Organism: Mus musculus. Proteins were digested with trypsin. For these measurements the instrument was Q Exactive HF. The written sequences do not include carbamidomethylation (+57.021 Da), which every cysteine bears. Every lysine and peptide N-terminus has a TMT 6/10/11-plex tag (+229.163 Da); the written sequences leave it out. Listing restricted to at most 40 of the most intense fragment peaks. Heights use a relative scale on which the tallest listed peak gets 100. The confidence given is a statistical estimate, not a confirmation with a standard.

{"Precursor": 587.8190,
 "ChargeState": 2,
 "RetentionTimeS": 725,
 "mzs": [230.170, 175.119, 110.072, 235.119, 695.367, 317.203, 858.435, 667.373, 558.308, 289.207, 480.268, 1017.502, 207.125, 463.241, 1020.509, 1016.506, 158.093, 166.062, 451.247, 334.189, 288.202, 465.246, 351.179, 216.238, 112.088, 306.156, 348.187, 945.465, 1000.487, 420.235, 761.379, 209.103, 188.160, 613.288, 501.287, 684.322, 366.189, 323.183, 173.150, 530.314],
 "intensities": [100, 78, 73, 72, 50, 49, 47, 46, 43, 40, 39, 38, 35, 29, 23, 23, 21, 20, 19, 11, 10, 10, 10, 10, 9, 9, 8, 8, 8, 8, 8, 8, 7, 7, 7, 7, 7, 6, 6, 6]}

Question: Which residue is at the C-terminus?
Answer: Arginine, symbol R.

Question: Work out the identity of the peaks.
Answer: 175.119 -> y1 | 480.268 -> y4 | 761.379 -> y7 | 858.435 -> y8 | 317.203 -> b1 | 501.287 -> b3 | 558.308 -> b4 | 695.367 -> b5 | 348.187 -> b5^2+ | 465.246 -> b7^2+ | 158.093 -> y1-17 | 366.189 -> y3-17 | 463.241 -> y4-17 | 289.207 -> a1 | 530.314 -> a4 | 667.373 -> a5 | 207.125 -> int HP-28 | 209.103 -> int HA | 235.119 -> int HP | 306.156 -> int PHA | 613.288 -> int PSGHPH | 110.072 -> immonium H | 112.088 -> immonium R-17 | 230.170 -> tag ion

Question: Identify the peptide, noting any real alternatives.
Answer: SPSGHPHAR
Match confidence: very strong, 99%
Runners-up: none in contention

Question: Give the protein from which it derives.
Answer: Palladin (Palld, Q9ET54), residues 1129 to 1137 (other genes whose proteins hold it: 1).

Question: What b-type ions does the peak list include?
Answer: b1, b3, b4, b5 and b7.